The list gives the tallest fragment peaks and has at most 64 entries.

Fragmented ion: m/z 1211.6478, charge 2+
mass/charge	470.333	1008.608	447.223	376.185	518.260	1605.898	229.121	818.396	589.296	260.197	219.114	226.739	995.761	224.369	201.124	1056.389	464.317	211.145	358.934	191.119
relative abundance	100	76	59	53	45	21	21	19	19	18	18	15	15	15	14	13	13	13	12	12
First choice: DIFAAAQTPIAWEPINVDPILK [strong, 90%]
Modified residues: none | Cleavages seen: 9 of 21 | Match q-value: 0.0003 | From protein: Isocitrate dehydrogenase [NAD] subunit 2, mitochondrial (SMACR_00855, A0A8S9A8N9) | Residues: 69-90
Peak labels:
internal FA-CO	191.119
a_2	201.124
internal PI	211.145
internal FA	219.114
b_2	229.121
y_2	260.197
b_3	376.185
b_4	447.223
y_4	470.333
b_5	518.260
b_6	589.296
b_8	818.396
y_9	1008.608

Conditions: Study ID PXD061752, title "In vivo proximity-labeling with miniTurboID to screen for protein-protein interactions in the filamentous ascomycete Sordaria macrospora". Organism: Sordaria macrospora. Proximity labeling (BioID) with a smaller miniTurboID biotin ligase was tested in the filamentous fungus Sordaria macrospora, using the STRIPAK interactor SCI1 as bait. Strains expressing SCI1-TurboID, SCI1-miniTurboID (complementing a sci1 deletion) or free TurboID (control) were grown in three biological replicates, and biotinylated proteins were enriched and identified by label-free LC-MS. Conditions of this sample: material: mycelium, biotin affinity-enriched proteins; medium: Biomalt maize medium. Proteins were proteolysed with trypsin. The measurements were made on Q Exactive HF. Fragment peaks have been charge-reduced to 1+ wherever their charge could be determined.